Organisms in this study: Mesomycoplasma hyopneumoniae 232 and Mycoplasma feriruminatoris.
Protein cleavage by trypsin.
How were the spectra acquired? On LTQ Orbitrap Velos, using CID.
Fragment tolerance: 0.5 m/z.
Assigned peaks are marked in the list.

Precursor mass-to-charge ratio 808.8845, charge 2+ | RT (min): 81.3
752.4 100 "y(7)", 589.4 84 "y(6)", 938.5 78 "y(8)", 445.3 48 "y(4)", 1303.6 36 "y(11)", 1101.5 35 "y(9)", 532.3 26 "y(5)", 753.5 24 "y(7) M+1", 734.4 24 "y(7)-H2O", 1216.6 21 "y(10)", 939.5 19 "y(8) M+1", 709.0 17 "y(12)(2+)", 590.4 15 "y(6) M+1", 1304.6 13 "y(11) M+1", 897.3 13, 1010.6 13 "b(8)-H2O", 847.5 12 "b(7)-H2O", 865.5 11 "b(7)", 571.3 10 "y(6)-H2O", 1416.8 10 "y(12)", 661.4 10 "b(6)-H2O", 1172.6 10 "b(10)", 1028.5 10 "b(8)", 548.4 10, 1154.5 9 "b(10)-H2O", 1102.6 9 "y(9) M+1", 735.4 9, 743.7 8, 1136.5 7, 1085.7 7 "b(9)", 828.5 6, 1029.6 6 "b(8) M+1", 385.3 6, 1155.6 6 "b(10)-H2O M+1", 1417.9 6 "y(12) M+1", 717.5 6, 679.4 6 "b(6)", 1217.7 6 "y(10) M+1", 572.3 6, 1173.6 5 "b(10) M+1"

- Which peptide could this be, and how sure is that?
  * ISLSDYWYGSPNSK, 99%

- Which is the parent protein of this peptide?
  Protein p102 (P102, Q601M0, Mesomycoplasma hyopneumoniae), residues 317 to 330 (other genes whose proteins hold it: 1).

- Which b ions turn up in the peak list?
  b6, b7, b8, b9 and b10.

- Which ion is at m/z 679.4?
  m/z 679.4 is labelled b(6), which refers to the first 6 residues (ISLSDY), charge 1+.

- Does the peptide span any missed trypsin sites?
  Missed sites: 0.